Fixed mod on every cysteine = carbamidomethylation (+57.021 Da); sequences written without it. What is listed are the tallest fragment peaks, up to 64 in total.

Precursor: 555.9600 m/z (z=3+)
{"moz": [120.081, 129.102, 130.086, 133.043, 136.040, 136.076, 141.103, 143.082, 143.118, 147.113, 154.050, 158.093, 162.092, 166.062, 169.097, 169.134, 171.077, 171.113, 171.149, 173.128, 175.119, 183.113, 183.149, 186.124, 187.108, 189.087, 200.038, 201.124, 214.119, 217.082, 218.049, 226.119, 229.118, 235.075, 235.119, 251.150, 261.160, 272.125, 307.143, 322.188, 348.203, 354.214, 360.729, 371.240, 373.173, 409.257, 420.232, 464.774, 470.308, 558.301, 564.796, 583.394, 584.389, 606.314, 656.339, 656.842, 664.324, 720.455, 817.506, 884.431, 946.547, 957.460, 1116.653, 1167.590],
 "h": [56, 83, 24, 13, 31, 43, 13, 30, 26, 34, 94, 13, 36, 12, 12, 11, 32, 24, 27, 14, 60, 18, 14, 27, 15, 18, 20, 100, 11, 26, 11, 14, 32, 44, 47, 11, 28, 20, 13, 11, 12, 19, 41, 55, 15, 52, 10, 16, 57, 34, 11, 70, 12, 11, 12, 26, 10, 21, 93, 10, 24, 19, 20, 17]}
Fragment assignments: 158.093 = y1-17; 171.077 = b2-64; 175.119 = y1; 186.124 = y3^2; 235.075 = b2; 272.125 = b3-64; 348.203 = internal PHI; 354.214 = y3-17; 360.729 = y6^2; 371.240 = y3; 373.173 = internal TDVG; 409.257 = y7^2; 464.774 = y8-18^2; 470.308 = y4; 583.394 = y5; 720.455 = y6; 817.506 = y7; 946.547 = y8; 1116.653 = y10
Candidate peptides:
1. SM[Oxidation]TDVGIEPHIVPVR [almost certain, 99%]
Modified residues: oxidation on M2; Molecular formula: C72H120N20O23S; Precursor error: +1.5 ppm; Bond coverage: 9 of 14; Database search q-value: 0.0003; Measured neutral mass: 1664.858 Da

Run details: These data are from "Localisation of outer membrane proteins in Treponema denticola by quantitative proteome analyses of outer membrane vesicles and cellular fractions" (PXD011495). organism=Treponema denticola ATCC 35405. Recorded for this sample: strain: ATCC 35405. Enzyme used for proteolysis: trypsin. Instrument and fragmentation method: Q Exactive, HCD.